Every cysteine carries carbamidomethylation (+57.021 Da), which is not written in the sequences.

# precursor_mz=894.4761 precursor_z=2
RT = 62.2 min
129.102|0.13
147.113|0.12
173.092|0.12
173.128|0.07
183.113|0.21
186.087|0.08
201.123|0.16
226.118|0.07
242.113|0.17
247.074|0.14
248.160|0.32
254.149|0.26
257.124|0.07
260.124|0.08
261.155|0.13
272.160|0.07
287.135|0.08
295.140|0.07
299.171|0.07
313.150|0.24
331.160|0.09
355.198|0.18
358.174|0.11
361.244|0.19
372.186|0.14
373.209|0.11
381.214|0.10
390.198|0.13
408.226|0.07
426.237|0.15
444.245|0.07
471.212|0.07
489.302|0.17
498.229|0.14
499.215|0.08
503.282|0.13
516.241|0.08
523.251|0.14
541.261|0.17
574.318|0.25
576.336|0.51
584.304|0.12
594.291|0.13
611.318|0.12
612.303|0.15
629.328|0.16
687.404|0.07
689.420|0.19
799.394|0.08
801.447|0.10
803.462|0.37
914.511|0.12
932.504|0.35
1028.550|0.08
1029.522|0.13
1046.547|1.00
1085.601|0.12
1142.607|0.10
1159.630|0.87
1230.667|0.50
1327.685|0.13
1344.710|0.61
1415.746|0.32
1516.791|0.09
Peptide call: LSATANALNENLSQITK (99%)
Mods: none; Elemental formula: C75H130N22O28; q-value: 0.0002; Protein match: Putative lipoprotein (PBR_1964, D8DWD4); Location: 465-481; Species: Segatella baroniae; Order not shown by the fragments: L1-S2
Fragment matches:
y1-H2O	129.102
y1	147.113
int(AT)	173.092
a2	173.128
b2-H2O	183.113
int(AN)	186.087
b2	201.123
int(SAT-H2O)	242.113
y2	248.160
b3-H2O	254.149
int(ANA)	257.124
int(SAT)	260.124
b3	272.160
int(TAN)	287.135
int(NAL)	299.171
int(SATA)	331.160
b4-H2O	355.198
int(ATAN)	358.174
y3	361.244
b4	373.209
b5-H2O	426.237
b5	444.245
y4	489.302
b6-NH3	541.261
y5	576.336
b7-H2O	611.318
b7-NH3	612.303
b7	629.328
y6	689.420
y7	803.462
y8	932.504
y9-NH3	1029.522
y9	1046.547
y10-NH3	1142.607
y10	1159.630
y11	1230.667
y12-NH3	1327.685
y12	1344.710
y13	1415.746
y14	1516.791
Looks chimeric with: MDLDNDGNLNIAIENK, charge 2, m/z 894.92; its peaks: b2 247.074, y2 261.155, y3 390.198, y4 503.282, y5 574.318, y6 687.404, y7 801.447

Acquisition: Taxon: Segatella baroniae B14. Protease for the digest: trypsin. The fragmentation method was HCD, and the measurements were made on Q Exactive HF.